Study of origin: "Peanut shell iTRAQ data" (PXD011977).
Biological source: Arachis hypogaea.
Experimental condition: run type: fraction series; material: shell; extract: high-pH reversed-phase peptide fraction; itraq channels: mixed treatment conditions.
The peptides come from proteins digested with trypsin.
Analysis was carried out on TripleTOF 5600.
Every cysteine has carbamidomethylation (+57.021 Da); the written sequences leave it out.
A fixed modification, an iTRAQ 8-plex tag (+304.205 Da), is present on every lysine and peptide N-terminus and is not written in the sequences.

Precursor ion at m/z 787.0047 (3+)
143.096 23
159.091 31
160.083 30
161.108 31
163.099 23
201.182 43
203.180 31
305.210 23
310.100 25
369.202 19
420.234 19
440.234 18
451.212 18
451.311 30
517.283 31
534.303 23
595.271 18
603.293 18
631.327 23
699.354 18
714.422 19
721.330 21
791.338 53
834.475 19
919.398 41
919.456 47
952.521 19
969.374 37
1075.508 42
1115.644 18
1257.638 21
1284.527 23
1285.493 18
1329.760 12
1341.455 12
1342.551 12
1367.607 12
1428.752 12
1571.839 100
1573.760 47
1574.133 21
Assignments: y5+ = 517.283, y6+ = 631.327, y7+ = 791.338, y8+ = 919.398, y10+ = 1075.508, b1+ = 420.234, b6+ = 969.374, imm. W = 159.091
Peptide matches:
  DCCDGGWEGVQCNPSTGR | good, 90%
Molecular formula: C86[13C]7H143N30[15N]O35S3
Calculated mass: 2357.9730 Da
Precursor mass error: +8.2 ppm
Matched intensity: 25%
Backbone bonds with an ion: 7 of 17
Measured neutral mass: 2357.992 Da
Stretches of unproven order: C2-G6, W7-E8, G9-V10, P14-R18